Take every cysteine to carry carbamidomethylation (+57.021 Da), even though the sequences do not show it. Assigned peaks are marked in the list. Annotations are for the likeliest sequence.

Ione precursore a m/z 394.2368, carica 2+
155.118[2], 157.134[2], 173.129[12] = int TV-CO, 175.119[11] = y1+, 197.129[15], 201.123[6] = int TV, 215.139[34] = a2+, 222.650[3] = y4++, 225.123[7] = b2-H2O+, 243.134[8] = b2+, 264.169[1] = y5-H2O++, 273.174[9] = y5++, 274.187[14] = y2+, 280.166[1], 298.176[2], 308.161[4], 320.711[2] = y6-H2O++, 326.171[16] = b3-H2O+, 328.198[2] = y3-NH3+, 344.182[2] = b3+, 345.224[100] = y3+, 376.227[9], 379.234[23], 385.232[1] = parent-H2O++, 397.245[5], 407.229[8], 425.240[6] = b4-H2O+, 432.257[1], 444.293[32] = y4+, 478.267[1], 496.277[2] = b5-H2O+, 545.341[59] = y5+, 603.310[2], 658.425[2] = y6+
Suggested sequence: ELTVAVR - 99%
Monoisotopic mass: 786.4600 Da
Precursor error: -1.1 ppm
Explained intensity: 82%
Bonds covered: 6 of 6
Stretches of unproven order: none

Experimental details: The sample: run type: standard. Spectra were acquired by HCD fragmentation. Material: synthetic peptides.